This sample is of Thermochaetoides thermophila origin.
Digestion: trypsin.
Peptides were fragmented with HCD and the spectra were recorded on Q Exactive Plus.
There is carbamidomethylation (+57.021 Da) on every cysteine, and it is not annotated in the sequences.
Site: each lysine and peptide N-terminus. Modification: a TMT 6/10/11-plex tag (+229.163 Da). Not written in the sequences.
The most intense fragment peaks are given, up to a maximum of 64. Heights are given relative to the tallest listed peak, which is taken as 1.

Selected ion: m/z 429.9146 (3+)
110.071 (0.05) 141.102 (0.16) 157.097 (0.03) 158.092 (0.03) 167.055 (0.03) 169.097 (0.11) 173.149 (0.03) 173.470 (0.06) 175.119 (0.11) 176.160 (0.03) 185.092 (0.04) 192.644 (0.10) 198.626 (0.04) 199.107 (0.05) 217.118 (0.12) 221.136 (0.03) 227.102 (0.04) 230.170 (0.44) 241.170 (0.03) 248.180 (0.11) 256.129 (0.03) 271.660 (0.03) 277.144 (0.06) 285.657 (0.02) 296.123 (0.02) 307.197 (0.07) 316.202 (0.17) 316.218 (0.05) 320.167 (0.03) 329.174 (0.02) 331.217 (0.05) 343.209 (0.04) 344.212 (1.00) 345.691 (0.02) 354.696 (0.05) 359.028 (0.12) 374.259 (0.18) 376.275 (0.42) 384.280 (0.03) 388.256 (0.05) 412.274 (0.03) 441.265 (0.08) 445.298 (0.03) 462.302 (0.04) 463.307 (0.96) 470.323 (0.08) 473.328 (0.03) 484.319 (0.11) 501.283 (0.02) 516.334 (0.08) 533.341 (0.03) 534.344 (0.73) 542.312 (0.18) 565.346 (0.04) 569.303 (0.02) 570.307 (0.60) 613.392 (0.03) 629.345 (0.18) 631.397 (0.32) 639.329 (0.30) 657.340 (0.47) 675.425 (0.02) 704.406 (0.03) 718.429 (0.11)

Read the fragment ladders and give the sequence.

With a charge of 3+, the precursor at m/z 429.9146 amounts to 1286.722 Da as a neutral molecule.

y ions in order from the C-terminus, measured from water plus a proton (19.018):
y1 376.275: +357.257 = K(+229.16)
y2 463.307: +87.032 = S
y3 534.344: +71.037 = A
y4 631.397: +97.053 = P
y5 718.429: +87.032 = S
From the last y ion up to MH+: 569.30 = an unassigned stretch

The b ions, taken from the N-terminus, build up from a proton (1.007):
b1 344.212: +343.205 = N with the terminal +229.16
b2 441.265: +97.053 = P
b3 570.307: +129.042 = E
b4 657.340: +87.033 = S

The assignment is NPESPASK, and calculation gives its mass as 1286.724 Da.

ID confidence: 99%
Explained peaks: 141.102 internal PA-CO | 157.097 internal SP-CO | 169.097 internal PA | 185.092 internal SP | 199.107 internal PE-CO | 227.102 internal PE | 230.170 whole tag | 256.129 internal SPA | 307.197 y4-H2O++ | 316.202 y4++ | 316.218 a1 | 344.212 b1 | 376.275 y1 | 441.265 b2 | 445.298 y2-H2O | 463.307 y2 | 516.334 y3-H2O | 534.344 y3 | 542.312 a3 | 570.307 b3 | 613.392 y4-H2O | 629.345 a4 | 631.397 y4 | 639.329 b4-H2O | 657.340 b4 | 718.429 y5